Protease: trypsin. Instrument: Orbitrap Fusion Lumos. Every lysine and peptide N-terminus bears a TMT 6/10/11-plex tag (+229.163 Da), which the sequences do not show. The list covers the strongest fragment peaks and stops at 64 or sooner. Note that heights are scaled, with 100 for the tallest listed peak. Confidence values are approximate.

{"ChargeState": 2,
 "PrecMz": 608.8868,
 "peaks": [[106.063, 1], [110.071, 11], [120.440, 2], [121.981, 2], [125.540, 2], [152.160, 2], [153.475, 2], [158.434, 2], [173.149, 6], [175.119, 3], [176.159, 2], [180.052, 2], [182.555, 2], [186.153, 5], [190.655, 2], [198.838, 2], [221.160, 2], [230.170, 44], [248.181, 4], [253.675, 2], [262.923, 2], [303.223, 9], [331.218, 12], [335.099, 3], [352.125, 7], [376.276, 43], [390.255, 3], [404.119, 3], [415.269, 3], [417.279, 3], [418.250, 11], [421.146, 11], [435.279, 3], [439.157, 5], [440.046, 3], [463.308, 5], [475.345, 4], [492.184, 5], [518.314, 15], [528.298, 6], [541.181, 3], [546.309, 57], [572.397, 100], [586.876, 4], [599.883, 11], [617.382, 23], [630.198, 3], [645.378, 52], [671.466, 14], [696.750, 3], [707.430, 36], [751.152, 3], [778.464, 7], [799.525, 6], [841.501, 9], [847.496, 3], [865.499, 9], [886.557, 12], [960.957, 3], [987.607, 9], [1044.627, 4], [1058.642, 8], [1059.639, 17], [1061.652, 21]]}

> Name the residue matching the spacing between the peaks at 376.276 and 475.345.
The peaks are 99.069 apart, matching valine (V) with residue mass 99.068.

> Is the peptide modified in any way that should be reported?
No reportable modification.

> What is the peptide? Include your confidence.
TSQVPVK [firm]

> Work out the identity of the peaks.
376.276 = y1, 475.345 = y2, 572.397 = y3, 671.466 = y4, 799.525 = y5, 886.557 = y6, 331.218 = b1, 418.250 = b2, 546.309 = b3, 645.378 = b4, 841.501 = b6, 528.298 = b3-H2O, 303.223 = a1, 390.255 = a2, 518.314 = a3, 617.382 = a4, 599.883 = prec-H2O 2+, 230.170 = whole tag

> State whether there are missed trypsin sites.
No missed sites.

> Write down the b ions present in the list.
b1, b2, b3, b4 and b6.